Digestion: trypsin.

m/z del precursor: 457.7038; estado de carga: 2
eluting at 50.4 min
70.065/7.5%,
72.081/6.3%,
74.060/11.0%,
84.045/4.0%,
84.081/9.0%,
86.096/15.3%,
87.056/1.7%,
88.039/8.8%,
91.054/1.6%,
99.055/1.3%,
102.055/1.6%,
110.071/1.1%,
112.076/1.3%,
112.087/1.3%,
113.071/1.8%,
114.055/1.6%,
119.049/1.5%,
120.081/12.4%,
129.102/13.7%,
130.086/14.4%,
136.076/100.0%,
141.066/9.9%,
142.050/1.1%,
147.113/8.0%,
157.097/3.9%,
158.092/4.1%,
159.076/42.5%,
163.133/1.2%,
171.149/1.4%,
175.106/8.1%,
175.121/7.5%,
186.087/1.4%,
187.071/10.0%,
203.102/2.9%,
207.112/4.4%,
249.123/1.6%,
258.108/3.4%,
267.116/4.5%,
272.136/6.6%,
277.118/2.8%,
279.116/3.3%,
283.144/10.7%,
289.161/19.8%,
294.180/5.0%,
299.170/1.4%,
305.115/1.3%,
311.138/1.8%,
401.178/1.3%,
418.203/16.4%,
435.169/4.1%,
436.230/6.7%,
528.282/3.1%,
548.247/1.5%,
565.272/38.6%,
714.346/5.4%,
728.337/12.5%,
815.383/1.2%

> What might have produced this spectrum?
DAYFENR [confident]

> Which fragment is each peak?
136.076 = imm(Y), 159.076 = a2+, 565.272 = y4+, 289.161 = y2+, 418.203 = y3+, 728.337 = y5+, 120.081 = imm(F), 283.144 = y4++, 187.071 = b2+, 88.039 = a1+, 175.121 = y1+, 272.136 = y2-NH3+, 158.092 = y1-NH3+, 84.045 = imm(E-H2O), 277.118 = internal-FE, 311.138 = internal-YF, 87.056 = imm(N), 102.055 = imm(E), 249.123 = internal-FE-CO, 548.247 = y4-NH3+, 401.178 = y3-NH3+, 112.087 = imm(R-NH3)

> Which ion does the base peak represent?
The peak at m/z 136.076 belongs to imm(Y), i.e. the immonium ion of tyrosine.